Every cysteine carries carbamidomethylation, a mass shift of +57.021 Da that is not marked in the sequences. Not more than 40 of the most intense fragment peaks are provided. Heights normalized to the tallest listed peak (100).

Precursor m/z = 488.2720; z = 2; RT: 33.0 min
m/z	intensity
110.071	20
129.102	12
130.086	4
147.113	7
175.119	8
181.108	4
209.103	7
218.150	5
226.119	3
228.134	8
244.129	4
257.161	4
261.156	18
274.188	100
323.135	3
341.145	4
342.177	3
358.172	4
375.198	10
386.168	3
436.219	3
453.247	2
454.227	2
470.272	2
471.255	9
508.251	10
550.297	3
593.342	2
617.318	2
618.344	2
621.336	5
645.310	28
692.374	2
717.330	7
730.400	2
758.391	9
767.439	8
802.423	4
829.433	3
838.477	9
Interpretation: HAGIEHLAK (confidence 0.99)
Elemental formula: C43H70N14O12 | Calculated monoisotopic mass: 974.5298 Da | Precursor mass error: -0.3 ppm | Matched intensity: 38% | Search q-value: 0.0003 | Residues the ladder does not order: G3-E5
Assignments: 110.071 = Imm-H; 129.102 = y1-H2O; 130.086 = y1-NH3; 147.113 = y1; 181.108 = a2; 209.103 = b2; 218.150 = y2; 508.251 = b5; 617.318 = a6; 645.310 = b6; 730.400 = a7; 758.391 = b7; 767.439 = y7; 829.433 = b8; 838.477 = y8

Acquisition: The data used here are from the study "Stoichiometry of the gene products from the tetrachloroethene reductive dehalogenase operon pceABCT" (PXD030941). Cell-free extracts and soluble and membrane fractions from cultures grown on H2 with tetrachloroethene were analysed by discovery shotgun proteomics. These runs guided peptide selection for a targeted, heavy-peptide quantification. The proteins had been digested by trypsin. Source instrument: Orbitrap Exploris 480.